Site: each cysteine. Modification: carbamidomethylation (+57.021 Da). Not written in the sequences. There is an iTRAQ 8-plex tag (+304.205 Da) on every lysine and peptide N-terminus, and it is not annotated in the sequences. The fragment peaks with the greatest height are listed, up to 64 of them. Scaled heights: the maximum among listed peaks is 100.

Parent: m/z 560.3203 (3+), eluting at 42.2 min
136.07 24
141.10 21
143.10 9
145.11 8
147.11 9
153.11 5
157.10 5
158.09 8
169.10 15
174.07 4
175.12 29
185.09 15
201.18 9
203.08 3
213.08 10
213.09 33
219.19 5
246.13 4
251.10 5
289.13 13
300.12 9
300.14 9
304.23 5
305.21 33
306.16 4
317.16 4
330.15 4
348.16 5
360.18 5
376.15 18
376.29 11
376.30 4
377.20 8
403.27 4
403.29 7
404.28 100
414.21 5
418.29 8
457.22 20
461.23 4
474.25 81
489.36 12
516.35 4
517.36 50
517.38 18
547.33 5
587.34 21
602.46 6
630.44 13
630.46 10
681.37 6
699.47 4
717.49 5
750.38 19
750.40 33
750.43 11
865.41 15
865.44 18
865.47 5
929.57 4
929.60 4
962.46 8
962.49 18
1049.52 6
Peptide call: VLLSPDYLPAMR
How sure: very strong
Modified residues: only the fixed ones
Molecular formula: C70[13C]7H127N18[15N]O20S
Theoretical neutral mass: 1677.9431 Da
Explained intensity: 65%
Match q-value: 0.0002
Protein's organism: Felis catus
Observed mass: 1677.939 Da
Marked peaks:
b1 404.28
y4 474.25
b2 517.36
int. PD 213.09
y6 750.40
y1 175.12
Imm-Y 136.07
y5 587.34
y4-NH3 457.22
y8 962.49
int. PDY 376.15
y7 865.41
int. SP 185.09
int. PA 169.10
y2-NH3 289.13
a2 489.36
a1 376.29
b3 630.46
y1-NH3 158.09
y3 377.20
y9 1049.52
a3 602.46
b4 717.49
y3-NH3 360.18
int. SP-CO 157.10
b6 929.57
b4-H2O 699.47
y2 306.16

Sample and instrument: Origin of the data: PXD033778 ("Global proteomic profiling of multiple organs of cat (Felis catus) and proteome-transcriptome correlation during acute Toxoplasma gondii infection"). Sampled organism(s): Felis catus. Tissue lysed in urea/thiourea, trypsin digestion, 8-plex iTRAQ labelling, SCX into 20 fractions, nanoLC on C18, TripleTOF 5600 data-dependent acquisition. The sample: time: 7 days post-infection. Digestion enzyme: trypsin. The measurements were made on TripleTOF 5600.